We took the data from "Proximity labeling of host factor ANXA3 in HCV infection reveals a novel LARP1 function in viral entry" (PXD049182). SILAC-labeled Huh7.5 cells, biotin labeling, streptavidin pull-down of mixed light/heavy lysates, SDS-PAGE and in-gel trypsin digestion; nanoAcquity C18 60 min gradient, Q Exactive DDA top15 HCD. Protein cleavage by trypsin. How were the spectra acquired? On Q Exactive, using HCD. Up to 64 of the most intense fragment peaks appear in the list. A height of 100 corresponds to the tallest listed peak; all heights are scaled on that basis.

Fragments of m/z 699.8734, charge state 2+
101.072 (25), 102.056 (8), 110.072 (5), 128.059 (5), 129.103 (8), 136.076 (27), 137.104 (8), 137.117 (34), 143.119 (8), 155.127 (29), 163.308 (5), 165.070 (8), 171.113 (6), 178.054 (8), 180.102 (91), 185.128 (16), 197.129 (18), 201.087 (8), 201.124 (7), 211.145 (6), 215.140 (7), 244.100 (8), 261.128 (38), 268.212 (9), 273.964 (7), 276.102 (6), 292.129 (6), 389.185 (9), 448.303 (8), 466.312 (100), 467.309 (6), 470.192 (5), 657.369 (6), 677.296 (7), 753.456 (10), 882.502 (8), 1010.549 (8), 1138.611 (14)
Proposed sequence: IM(ox)QQETSVPTLK(+8)
ID confidence: 99%
Mods: oxidation on M2 and a heavy SILAC label on K12; Theoretical neutral mass: 1397.7316 Da; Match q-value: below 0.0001; Neutral mass: 1397.732 Da; Residues the ladder does not order: I1-M2, T6-V8, P9-T10
Fragment ions: 466.312 y4; 261.128 b2; 137.117 y1-H2O; 155.127 y1; 101.072 immonium Q; 197.129 b2-CH4SO; 1138.611 y10; 753.456 y7; 389.185 b3; 268.212 y2; 448.303 y4-H2O; 102.056 immonium E; 882.502 y8; 1010.549 y9